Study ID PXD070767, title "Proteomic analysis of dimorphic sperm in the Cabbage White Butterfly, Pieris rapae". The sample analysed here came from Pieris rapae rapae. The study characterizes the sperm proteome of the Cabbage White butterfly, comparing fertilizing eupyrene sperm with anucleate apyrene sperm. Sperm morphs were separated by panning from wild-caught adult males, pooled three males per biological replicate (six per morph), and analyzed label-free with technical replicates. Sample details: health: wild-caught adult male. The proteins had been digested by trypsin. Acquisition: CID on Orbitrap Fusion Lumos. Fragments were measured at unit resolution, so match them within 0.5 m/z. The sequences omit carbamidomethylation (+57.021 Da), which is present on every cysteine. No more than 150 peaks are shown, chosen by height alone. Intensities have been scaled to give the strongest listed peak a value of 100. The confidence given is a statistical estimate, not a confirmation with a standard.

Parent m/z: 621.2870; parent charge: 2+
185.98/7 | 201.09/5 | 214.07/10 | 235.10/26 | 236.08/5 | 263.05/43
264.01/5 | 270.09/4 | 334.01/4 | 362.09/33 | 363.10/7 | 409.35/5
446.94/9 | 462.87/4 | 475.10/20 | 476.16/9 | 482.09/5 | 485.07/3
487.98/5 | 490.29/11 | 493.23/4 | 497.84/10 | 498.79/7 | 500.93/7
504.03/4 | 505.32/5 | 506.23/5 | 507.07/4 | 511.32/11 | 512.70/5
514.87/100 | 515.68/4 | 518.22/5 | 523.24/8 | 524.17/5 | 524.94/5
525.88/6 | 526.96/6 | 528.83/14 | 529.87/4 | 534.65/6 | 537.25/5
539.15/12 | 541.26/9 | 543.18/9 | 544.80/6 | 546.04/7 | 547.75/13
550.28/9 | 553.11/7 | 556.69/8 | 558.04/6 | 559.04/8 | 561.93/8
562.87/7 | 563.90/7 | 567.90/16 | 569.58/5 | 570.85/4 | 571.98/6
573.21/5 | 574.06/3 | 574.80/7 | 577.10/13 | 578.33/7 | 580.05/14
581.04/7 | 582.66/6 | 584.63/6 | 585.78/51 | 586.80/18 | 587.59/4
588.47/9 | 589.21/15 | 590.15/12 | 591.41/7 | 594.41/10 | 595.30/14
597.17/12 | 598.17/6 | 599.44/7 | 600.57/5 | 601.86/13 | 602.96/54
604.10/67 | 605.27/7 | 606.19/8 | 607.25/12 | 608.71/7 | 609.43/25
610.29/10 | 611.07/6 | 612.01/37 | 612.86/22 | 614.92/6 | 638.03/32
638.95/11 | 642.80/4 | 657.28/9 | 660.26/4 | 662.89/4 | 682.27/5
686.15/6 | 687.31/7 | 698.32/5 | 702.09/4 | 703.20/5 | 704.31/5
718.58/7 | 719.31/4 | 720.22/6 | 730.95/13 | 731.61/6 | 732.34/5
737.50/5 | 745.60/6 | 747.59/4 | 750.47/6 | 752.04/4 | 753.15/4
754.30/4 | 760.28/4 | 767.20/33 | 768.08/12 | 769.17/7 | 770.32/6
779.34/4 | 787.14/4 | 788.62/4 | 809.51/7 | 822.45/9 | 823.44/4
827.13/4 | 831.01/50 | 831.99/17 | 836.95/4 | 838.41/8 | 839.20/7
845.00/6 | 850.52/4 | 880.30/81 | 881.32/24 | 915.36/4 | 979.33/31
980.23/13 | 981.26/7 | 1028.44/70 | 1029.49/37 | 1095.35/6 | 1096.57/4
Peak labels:
m/z 638.03: y5
m/z 767.20: y6
m/z 880.30: y7
m/z 979.33: y8
m/z 490.29: y8++
m/z 263.05: b2
m/z 362.09: b3
m/z 475.10: b4
m/z 604.10: b5
m/z 719.31: b6
m/z 1095.35: b9
m/z 235.10: a2
m/z 612.01: precursor-H2O++
m/z 363.10: b3 iso1
m/z 605.27: b5 iso1
m/z 638.95: y5 iso1
m/z 768.08: y6 iso1
m/z 881.32: y7 iso1
ID: DFVLEDNFDK
Chance of being right: 99%
Other possibilities: -
PTMs: none; Molecular formula: C56H80N12O20; Error: -1.4 ppm; Bond coverage: 6 of 9; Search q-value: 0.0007; Observed mass: 1240.559 Da; Residues the ladder does not order: D1-F2, N7-D9